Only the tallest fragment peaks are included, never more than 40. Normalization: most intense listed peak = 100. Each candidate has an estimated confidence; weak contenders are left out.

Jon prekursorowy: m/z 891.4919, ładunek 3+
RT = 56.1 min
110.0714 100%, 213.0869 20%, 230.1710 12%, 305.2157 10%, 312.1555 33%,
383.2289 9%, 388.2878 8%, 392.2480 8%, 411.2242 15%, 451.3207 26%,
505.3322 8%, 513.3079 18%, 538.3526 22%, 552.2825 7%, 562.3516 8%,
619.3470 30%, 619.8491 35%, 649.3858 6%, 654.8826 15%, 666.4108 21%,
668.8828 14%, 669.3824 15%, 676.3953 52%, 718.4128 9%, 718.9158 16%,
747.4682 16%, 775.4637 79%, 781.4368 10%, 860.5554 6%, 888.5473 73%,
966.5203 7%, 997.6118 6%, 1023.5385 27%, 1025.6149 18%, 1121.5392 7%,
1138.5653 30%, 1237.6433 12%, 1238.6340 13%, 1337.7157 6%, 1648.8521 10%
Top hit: [TMTpro]-SLGNVIHPDVVVN[Deamidated]GGQDQSK[TMTpro]
Match confidence: near certain
Mods: a TMTpro tag on the N-terminus, deamidation on N13 and a TMTpro tag on K20; Precursor error: +4.2 ppm; Intensity explained: 89%; Backbone bonds with an ion: 17 of 19; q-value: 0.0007; Precursor neutral mass: 2671.454 Da; Order not shown by the fragments: P8-D9, G15-Q16
Ions assigned: [(451.3207, "y(1)"), (538.3526, "y(2)"), (666.4108, "y(3)"), (781.4368, "y(4)"), (966.5203, "y(6)"), (1023.5385, "y(7)"), (1138.5653, "y(8)"), (1237.6433, "y(9)"), (392.2480, "b(1)"), (505.3322, "b(2)"), (562.3516, "b(3)"), (676.3953, "b(4)"), (775.4637, "b(5)"), (888.5473, "b(6)"), (1025.6149, "b(7)"), (513.3079, "b(7)++"), (619.3470, "b(9)++"), (668.8828, "b(10)++"), (718.4128, "b(11)++"), (649.3858, "y(3)-NH3"), (1121.5392, "y(8)-NH3"), (747.4682, "a(5)"), (860.5554, "a(6)"), (997.6118, "a(7)"), (213.0869, "int(PD)"), (312.1555, "int(PDV)"), (411.2242, "int(PDVV)"), (110.0714, "imm(H)"), (305.2157, "intact tag"), (619.8491, "b(9)++ iso1"), (669.3824, "b(10)++ iso1")]

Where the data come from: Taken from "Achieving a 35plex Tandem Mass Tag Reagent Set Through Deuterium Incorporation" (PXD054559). The sample was sourced from Homo sapiens. The sample: material: cells. Enzymatic digestion was performed using trypsin. Precursors were fragmented using HCD.